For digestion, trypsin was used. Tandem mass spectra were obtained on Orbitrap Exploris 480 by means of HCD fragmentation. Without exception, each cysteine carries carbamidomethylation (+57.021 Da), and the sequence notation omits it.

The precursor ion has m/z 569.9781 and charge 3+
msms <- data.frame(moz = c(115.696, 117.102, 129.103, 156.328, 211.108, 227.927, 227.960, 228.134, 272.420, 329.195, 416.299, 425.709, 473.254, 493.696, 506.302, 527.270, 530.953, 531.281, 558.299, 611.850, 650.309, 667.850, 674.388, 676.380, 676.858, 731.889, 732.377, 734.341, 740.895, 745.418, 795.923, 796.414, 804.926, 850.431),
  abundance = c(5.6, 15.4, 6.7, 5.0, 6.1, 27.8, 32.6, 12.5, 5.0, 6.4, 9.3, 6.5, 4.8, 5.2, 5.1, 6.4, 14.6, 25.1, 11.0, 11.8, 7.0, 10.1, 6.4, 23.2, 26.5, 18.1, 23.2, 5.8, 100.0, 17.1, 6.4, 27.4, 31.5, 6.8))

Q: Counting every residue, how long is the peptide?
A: Length: 14 residues.

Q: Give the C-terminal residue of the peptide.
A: K (lysine).

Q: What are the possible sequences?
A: VQEEARHLAEELRK
How sure: 0.99

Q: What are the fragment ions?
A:
  740.895 y12++
  804.926 y13++
  796.414 y13-NH3++
  676.380 y11++
  732.377 y12-NH3++
  731.889 y12-H2O++
  745.418 y6+
  228.134 b2+
  611.850 y10++
  667.850 y11-NH3++
  416.299 y3+
  850.431 b7+
  129.103 y1-H2O+
  425.709 b7++
  795.923 y13-H2O++
  674.388 y5+
  211.108 b2-NH3+
  473.254 b8-H2O++